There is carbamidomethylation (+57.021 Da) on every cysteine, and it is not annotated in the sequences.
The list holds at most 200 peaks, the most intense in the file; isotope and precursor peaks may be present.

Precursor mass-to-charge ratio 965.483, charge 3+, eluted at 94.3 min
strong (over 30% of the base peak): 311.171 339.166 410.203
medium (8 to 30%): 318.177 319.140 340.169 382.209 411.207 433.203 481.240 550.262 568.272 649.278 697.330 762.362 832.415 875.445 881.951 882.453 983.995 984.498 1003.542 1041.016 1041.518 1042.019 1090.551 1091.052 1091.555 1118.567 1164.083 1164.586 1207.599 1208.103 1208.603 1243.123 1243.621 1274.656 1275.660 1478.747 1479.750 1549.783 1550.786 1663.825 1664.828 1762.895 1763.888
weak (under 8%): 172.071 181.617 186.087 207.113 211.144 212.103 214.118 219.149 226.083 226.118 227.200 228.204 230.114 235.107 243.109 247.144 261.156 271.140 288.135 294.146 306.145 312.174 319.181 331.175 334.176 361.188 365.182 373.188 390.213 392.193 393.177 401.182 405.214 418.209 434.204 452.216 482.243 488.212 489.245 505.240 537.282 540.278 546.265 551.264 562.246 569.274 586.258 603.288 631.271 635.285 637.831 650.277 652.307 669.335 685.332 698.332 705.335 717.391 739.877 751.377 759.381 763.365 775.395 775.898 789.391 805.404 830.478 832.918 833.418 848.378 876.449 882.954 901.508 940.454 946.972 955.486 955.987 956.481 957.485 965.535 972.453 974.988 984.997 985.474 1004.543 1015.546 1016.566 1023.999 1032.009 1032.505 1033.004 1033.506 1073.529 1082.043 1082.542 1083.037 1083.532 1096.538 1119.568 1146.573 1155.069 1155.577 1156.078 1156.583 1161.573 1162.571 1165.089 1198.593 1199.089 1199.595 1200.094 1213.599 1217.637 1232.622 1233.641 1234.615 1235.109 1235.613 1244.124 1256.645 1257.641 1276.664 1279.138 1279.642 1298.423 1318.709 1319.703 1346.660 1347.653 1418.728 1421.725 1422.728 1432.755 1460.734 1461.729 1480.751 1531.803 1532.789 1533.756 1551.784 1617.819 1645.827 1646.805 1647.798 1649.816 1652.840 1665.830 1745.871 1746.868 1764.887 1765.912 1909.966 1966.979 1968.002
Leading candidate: [-17.0265]-QNLAASFVNGFVNAGFGVDKLLSEDGNK
Confidence in the match: 0.99
Mods: cyclisation to pyroglutamate on the N-terminus
Matched intensity: 90%
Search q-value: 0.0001
Protein match: 26S proteasome non-ATPase regulatory subunit 2 (Rpn1, Q9VW54)
Residues: 366-393
Protein's organism: Drosophila melanogaster
Peak identities: 172.07: internal-NG, 186.09: internal-NA, 207.11: internal-SF-CO, 212.10: internal-AAS-H2O, 214.12: internal-VN, 219.15: internal-FV-CO, 226.08: b2, 230.11: internal-AAS, 235.11: internal-SF, 243.11: internal-NAG, 247.14: internal-FV, 261.16: y2, 271.14: internal-VNG, 288.14: internal-ASF-H2O, 306.15: internal-ASF, 311.17: a3, 312.17: a3 13C, 318.18: y3, 319.14: internal-NGF, 319.18: y3 13C, 334.18: internal-SFV, 339.17: b3, 340.17: b3 13C, 361.19: internal-FVN, 382.21: a4, 392.19: b4-H2O, 393.18: b4-NH3, 405.21: internal-ASFV, 410.20: b4, 411.21: b4 13C, 418.21: internal-FVNG, 433.20: y4, 434.20: y4 13C, 481.24: b5, 482.24: b5 13C, 540.28: a6, 550.26: b6-H2O, 551.26: b6-H2O 13C, 562.25: y5, 568.27: b6, 569.27: b6 13C, 631.27: y6-H2O, 637.83: y12++, 649.28: y6, 650.28: y6 13C, 697.33: b7-H2O, 698.33: b7-H2O 13C, 739.88: y14++, 762.36: y7, 763.37: y7 13C, 775.40: y15++, 775.90: y15++ 13C, 832.42: y16++, 832.92: y16++ 13C, 833.42: y16++ 13C2, 875.45: y8, 876.45: y8 13C, 881.95: y17++, 882.45: y17++ 13C, 882.95: y17++ 13C2, 946.97: y18-NH3++, 955.49: y18++, 955.99: y18++ 13C, 956.48: y18++ 13C2, 974.99: y19-H2O++, 984.00: y19++, 984.50: y19++ 13C, 985.00: y19++ 13C2, 985.47: b10, 1003.54: y9, 1004.54: y9 13C, 1032.01: y20-H2O++, 1032.51: y20-NH3++, 1033.00: y20-NH3++ 13C, 1033.51: y20-NH3++ 13C2, 1041.02: y20++, 1041.52: y20++ 13C, 1042.02: y20++ 13C2, 1082.04: y21-NH3++, 1082.54: y21-NH3++ 13C, 1083.04: y21-NH3++ 13C2, 1083.53: y21-NH3++ 13C3, 1090.55: y21++, 1091.05: y21++ 13C, 1091.56: y21++ 13C2, 1118.57: y10, 1119.57: y10 13C, 1155.07: y22-H2O++, 1155.58: y22-NH3++, 1156.08: y22-NH3++ 13C, 1156.58: y22-NH3++ 13C2, 1164.08: y22++, 1164.59: y22++ 13C, 1165.09: y22++ 13C2, 1198.59: y23-H2O++, 1199.09: y23-NH3++, 1199.60: y23-NH3++ 13C, 1200.09: y23-NH3++ 13C2, 1207.60: y23++, 1208.10: y23++ 13C, 1208.60: y23++ 13C2, 1213.60: b12-H2O, 1217.64: y11, 1234.62: y24-NH3++, 1235.11: y24-NH3++ 13C, 1235.61: y24-NH3++ 13C2, 1243.12: y24++, 1243.62: y24++ 13C, 1244.12: y24++ 13C2, 1256.65: y12-H2O, 1257.64: y12-NH3, 1274.66: y12, 1275.66: y12 13C, 1276.66: y12 13C2, 1421.73: y13, 1422.73: y13 13C, 1460.73: y14-H2O, 1461.73: y14-NH3, 1478.75: y14, 1479.75: y14 13C, 1480.75: y14 13C2, 1549.78: y15, 1550.79: y15 13C, 1551.78: y15 13C2, 1645.83: y16-H2O, 1646.81: y16-NH3, 1647.80: y16-NH3 13C, 1663.83: y16, 1664.83: y16 13C, 1665.83: y16 13C2, 1745.87: y17-NH3, 1746.87: y17-NH3 13C, 1762.90: y17, 1763.89: y17 13C, 1764.89: y17 13C2, 1909.97: y18, 1966.98: y19

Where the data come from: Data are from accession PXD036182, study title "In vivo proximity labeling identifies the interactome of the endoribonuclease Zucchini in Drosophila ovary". Organism(s): Drosophila melanogaster. Sample conditions: material: ovary; genotype: transgenic Zucchini-TurboID; treatment: bait: Zucchini-TurboID; extract: streptavidin-enriched biotinylated peptides. The protease used was trypsin. MS/MS on Orbitrap Eclipse, fragmentation by HCD.